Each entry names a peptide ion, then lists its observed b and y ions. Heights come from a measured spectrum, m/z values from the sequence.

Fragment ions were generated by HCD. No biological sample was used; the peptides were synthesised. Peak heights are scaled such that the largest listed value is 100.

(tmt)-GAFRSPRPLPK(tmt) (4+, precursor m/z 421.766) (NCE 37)
120.081 [17] imm F
237.168 [16] y2^2+
287.192 [7] b1
331.203 [22] b4^2+
334.533 [8] b7^3+
358.229 [30] b2
366.884 [4] b8^3+
374.719 [17] b5^2+
376.276 [36] y1
404.579 [2] b9^3+
420.287 [2] y5^2+
423.245 [3] b6^2+
436.929 [2] b10^3+
466.624 [1] y10^3+
468.813 [16] y6^2+
473.328 [100] y2
501.296 [2] b7^2+
505.297 [14] b3
512.329 [21] y7^2+
549.822 [2] b8^2+
654.891 [3] b10^2+
683.465 [10] y4
845.483 [2] b6

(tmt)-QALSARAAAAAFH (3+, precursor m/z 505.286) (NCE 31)
120.081 [18] imm F
156.077 [100] y1
303.145 [11] y2
358.229 [3] b1
374.182 [2] y3
428.764 [3] b6^2+
429.266 [3] b2
499.801 [1] b8^2+
516.257 [1] y5
535.319 [6] b9^2+
542.350 [2] b3
570.838 [24] b10^2+
606.357 [73] b11^2+
629.382 [1] b4
679.891 [54] b12^2+
1211.706 [3] b11

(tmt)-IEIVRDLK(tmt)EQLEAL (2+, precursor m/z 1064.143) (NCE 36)
343.254 [15] b1
472.297 [14] b2
684.449 [8] b4
713.463 [17] b8^2+
777.985 [42] b9^2+
828.498 [20] y12^2+
840.550 [8] b5
842.014 [47] b10^2+
898.556 [34] b11^2+
955.577 [31] b6
963.077 [100] b12^2+
998.596 [37] b13^2+
1172.709 [14] y8

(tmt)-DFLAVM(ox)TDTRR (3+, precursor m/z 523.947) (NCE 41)
166.114 [10] y2^2+
175.119 [46] y1
216.638 [71] y3^2+
274.151 [16] y4^2+
324.675 [8] y5^2+
331.220 [2] y2
345.197 [30] b1
432.268 [12] y3
492.266 [71] b2
547.295 [3] y4
605.350 [86] b3
613.322 [3] y10^2+
676.387 [100] b4
775.455 [18] b5

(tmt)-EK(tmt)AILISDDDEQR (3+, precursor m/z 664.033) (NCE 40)
175.119 [47] y1
303.178 [73] y2
358.739 [26] b2^2+
359.213 [14] b1
394.258 [80] b3^2+
432.220 [58] y3
450.800 [100] b4^2+
507.342 [89] b5^2+
547.247 [46] y4
563.884 [23] b6^2+
607.400 [7] b7^2+
662.274 [40] y5
664.913 [16] b8^2+
716.471 [12] b2
722.427 [14] b9^2+
777.301 [10] y6
779.940 [29] b10^2+
787.508 [14] b3
816.444 [6] y12^2+
844.461 [4] b11^2+
864.333 [37] y7
900.592 [14] b4
908.491 [6] b12^2+
977.417 [27] y8
1013.676 [10] b5
1090.501 [27] y9
1126.760 [2] b6
1203.585 [9] y10
1274.622 [10] y11

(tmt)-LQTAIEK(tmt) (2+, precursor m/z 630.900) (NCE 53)
343.254 [100] b1
376.276 [41] y1
471.313 [66] b2
505.318 [20] y2
572.361 [39] b3
618.402 [7] y3
643.398 [16] b4
689.440 [5] y4
756.482 [3] b5
790.487 [2] y5

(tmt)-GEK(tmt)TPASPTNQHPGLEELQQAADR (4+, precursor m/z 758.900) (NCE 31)
175.119 [11] y1
437.774 [11] b4^2+
521.818 [11] b6^2+
565.335 [22] b7^2+
569.646 [33] b12^3+
621.004 [11] b14^3+
658.698 [11] b15^3+
663.836 [78] y12^2+
664.324 [44] y18^3+
688.337 [11] y6
701.713 [11] b16^3+
721.406 [28] b10^2+
732.365 [11] y13^2+
744.727 [17] b17^3+
782.422 [6] b18^3+
785.435 [100] b11^2+
801.421 [11] y7
825.108 [6] b19^3+
853.965 [56] b12^2+
930.464 [11] y8
953.494 [11] b23^3+
1059.506 [11] y9
1172.591 [6] y10
1229.612 [17] y11
1326.665 [72] y12

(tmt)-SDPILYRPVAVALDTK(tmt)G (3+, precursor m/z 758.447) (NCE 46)
317.202 [17] b1
432.229 [100] b2
433.297 [11] y2
529.282 [14] b3
534.345 [33] y3
537.811 [2] b7^2+
642.366 [29] b4
649.372 [9] y4
671.390 [2] b10^2+
720.924 [2] b11^2+
755.450 [22] b5
756.443 [8] b12^2+
762.456 [5] y5
833.493 [8] y6
870.498 [4] b14^2+
918.513 [5] b6
921.556 [6] y15^2+
932.561 [2] y7
1003.599 [3] y8
1102.667 [1] y9
1199.720 [4] y10

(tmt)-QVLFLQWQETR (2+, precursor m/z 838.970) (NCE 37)
175.119 [30] y1
276.167 [48] y2
358.229 [100] b1
405.209 [5] y3
457.297 [58] b2
533.268 [7] y4
570.381 [52] b3
717.450 [50] b4
719.347 [13] y5
847.406 [11] y6
958.592 [33] b6
960.490 [17] y7
1107.558 [25] y8
1144.672 [5] b7
1220.642 [31] y9
1272.730 [3] b8
1319.711 [27] y10
1401.773 [3] b9
1502.820 [5] b10

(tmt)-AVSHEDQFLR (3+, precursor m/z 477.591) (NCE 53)
175.119 [37] y1
288.203 [7] y2
301.207 [100] b1
312.687 [5] b4^2+
377.208 [2] b5^2+
400.276 [57] b2
434.722 [3] b6^2+
435.271 [4] y3
487.308 [36] b3
563.330 [7] y4
624.367 [1] b4
678.357 [2] y5
807.400 [1] y6

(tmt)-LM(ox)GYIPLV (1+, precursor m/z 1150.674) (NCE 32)
328.223 [12] y3
343.254 [18] b1
441.307 [4] y4
490.290 [10] b2
547.311 [12] b3
710.374 [100] b4
808.427 [4] y7
823.459 [92] b5
1033.595 [6] b7

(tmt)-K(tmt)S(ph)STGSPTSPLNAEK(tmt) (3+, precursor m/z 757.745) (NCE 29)
294.218 [15] b1^2+
376.276 [100] y1
377.717 [42] b2^2+
421.233 [13] b3^2+
450.771 [58] y6^2+
471.757 [10] b4^2+
494.287 [20] y7^2+
500.267 [15] b5^2+
505.318 [46] y2
543.783 [34] b6^2+
576.355 [48] y3
592.310 [10] b7^2+
593.337 [31] y9^2+
642.834 [8] b8^2+
690.398 [77] y4
791.418 [16] b11^2+
803.482 [23] y5
848.440 [11] b12^2+
883.958 [9] b13^2+
900.535 [88] y6
948.479 [8] b14^2+
987.567 [22] y7
1088.615 [10] y8
1185.668 [34] y9
1272.700 [8] y10
1329.721 [6] y11

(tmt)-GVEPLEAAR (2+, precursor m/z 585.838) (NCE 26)
175.119 [82] y1
246.156 [5] y2
287.192 [18] b1
317.193 [68] y3
386.260 [25] b2
446.236 [3] y4
515.303 [100] b3
559.320 [2] y5